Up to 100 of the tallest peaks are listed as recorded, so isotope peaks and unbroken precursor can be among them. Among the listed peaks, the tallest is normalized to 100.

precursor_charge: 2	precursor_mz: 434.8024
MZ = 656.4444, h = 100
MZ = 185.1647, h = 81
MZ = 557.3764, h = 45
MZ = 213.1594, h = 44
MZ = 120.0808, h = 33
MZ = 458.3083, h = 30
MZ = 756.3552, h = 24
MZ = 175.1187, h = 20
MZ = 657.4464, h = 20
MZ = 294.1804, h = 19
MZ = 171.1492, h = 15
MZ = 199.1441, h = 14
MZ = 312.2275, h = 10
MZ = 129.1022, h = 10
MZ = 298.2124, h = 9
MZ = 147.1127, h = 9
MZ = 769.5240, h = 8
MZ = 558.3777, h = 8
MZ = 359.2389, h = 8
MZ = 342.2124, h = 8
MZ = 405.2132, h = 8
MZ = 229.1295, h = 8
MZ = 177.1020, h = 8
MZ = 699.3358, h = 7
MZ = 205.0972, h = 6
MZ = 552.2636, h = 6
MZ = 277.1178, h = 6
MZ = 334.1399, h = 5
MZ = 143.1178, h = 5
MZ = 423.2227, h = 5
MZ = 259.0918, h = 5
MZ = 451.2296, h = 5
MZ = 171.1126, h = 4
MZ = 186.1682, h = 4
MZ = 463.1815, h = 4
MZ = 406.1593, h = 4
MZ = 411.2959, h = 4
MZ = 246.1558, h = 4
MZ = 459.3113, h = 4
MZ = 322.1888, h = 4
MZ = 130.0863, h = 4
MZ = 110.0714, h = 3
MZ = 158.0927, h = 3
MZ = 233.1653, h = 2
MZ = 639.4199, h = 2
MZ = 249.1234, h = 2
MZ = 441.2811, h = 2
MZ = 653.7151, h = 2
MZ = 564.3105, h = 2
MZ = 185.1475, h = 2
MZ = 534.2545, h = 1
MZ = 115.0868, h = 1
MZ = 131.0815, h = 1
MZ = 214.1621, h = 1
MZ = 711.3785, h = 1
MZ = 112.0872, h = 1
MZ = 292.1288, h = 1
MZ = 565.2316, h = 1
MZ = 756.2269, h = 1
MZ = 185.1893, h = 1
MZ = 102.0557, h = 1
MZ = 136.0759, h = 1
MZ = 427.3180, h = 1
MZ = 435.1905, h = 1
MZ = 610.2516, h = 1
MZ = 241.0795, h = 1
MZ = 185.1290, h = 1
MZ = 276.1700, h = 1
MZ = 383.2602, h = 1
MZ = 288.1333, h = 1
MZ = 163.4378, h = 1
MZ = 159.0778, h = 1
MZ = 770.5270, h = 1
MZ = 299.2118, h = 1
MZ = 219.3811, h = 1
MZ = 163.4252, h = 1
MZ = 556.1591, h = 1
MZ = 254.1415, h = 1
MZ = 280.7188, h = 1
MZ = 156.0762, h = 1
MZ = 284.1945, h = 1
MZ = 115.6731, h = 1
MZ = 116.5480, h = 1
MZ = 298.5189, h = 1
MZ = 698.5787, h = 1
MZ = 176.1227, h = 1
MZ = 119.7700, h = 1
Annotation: 175.12 y1 | 246.16 y2 | 359.24 y3 | 458.31 y4 | 557.38 y5 | 656.44 y6 | 769.52 y7 | 213.16 b2 | 312.23 b3 | 411.30 b4 | 158.09 y1-NH3 | 229.13 y2-NH3 | 342.21 y3-NH3 | 441.28 y4-NH3 | 639.42 y6-NH3 | 185.16 a2 | 171.15 VV-CO internal | 185.13 LA internal | 199.14 VV internal | 284.19 VLA internal | 298.21 VVV internal | 112.09 R-NH3 immonium | 176.12 y1+i | 186.17 a2+i | 214.16 b2+i | 459.31 y4+i | 558.38 y5+i | 657.45 y6+i | 770.53 y7+i
Sequences that fit:
#1 VIVVVLAR: 50%
#2 VLVVVLAR: 50%
I/L variants: identical fragment masses.

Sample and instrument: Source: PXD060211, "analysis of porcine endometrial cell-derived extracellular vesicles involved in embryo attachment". Source species: Sus scrofa domesticus. Sample details: strain: primary endometrial cells; material: extracellular vesicles from cell culture medium; medium: DMEM without fetal bovine serum. Enzyme: trypsin. What were the spectra measured on? Q Exactive.